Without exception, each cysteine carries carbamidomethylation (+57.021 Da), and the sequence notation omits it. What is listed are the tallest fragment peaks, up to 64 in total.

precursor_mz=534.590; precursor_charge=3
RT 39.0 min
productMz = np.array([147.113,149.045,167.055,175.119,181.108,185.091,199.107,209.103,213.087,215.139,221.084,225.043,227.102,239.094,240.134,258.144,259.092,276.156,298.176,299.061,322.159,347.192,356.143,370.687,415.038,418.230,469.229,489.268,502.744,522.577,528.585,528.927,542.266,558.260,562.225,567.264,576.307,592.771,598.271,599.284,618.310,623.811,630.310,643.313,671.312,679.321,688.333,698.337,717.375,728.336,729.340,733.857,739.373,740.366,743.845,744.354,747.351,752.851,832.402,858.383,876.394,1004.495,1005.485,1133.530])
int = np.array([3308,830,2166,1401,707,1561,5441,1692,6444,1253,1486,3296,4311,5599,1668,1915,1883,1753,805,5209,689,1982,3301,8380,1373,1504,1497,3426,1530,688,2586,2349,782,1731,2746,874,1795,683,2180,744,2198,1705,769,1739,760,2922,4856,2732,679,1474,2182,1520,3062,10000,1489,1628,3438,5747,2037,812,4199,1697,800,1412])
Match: PEEIEKEEQ(deam)AAAEK
Confidence: 99%
Competing matches: none close
Chemical formula: C67H108N16O29 | Monoisotopic mass: 1600.7468 Da | Matched intensity: 47% | Bond coverage: 13 of 13 | Neutral mass: 1600.748 Da | Order not shown by the fragments: none
Peak labels:
- y1, 147.11
- y2, 276.16
- y3, 347.19
- y4, 418.23
- y5, 489.27
- y6, 618.31
- y7, 747.35
- y8, 876.39
- y9, 1004.50
- y9^2+, 502.74
- y10, 1133.53
- y10^2+, 567.26
- y11^2+, 623.81
- y12^2+, 688.33
- y13^2+, 752.85
- b2, 227.10
- b3, 356.14
- b4, 469.23
- b5, 598.27
- b10^2+, 592.77
- y2-H2O, 258.14
- y7-H2O, 729.34
- y8-H2O, 858.38
- y10-H2O^2+, 558.26
- y12-H2O^2+, 679.32
- y13-H2O^2+, 743.85
- a2, 199.11
- prec-H2O^3+, 528.59
- internal-EE, 259.09

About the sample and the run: Sample: Homo sapiens. The sample: strain: NB4; material: cells; medium: RPMI-1640; method: label-free nanoLC-MS/MS, Q Exactive, Top10 HCD. Ion dissociation was performed by HCD.